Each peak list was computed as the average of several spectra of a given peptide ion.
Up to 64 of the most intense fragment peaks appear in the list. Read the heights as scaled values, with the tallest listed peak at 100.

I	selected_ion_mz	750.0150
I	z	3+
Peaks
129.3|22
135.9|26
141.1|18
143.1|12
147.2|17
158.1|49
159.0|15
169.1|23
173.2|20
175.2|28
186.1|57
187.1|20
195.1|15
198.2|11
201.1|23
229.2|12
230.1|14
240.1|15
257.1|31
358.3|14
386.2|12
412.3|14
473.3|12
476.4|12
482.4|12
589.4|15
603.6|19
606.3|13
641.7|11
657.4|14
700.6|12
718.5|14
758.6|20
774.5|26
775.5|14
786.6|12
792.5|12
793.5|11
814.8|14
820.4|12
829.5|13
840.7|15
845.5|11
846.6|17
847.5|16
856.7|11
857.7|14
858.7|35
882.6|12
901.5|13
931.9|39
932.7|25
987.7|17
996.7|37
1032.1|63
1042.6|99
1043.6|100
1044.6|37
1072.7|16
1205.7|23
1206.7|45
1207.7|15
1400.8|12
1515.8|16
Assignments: 175.2 y1 | 476.4 y3 | 589.4 y4 | 718.5 y5 | 1043.6 y8 | 1206.7 y9 | 1400.8 y11 | 1515.8 y12 | 758.6 y12++ | 814.8 y13++ | 858.7 y14++ | 931.9 y15++ | 996.7 y16++ | 1032.1 y17++ | 186.1 b2 | 257.1 b3 | 386.2 b4 | 1042.6 b10 | 1205.7 b11 | 603.6 b11++ | 829.5 y6-H2O | 987.7 y16-H2O++ | 169.1 b2-NH3 | 240.1 b3-NH3 | 158.1 a2 | 229.2 a3 | 820.4 a8 | 135.9 immonium Y | 1044.6 y8 13C | 1207.7 y9 13C
Matches:
1. NAAEFSIDGHYPVQ(+0.98)ELWDR (99%)
Elemental formula: C101H142N26O33; Matched intensity: 64%; Residues the ladder does not order: N1-A2, G9-H10, P12-Q14, W17-D18

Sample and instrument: The sample was sourced from Zea mays. Precursor fragmentation: HCD. Fragments were measured at unit resolution, so match them within 0.5 m/z.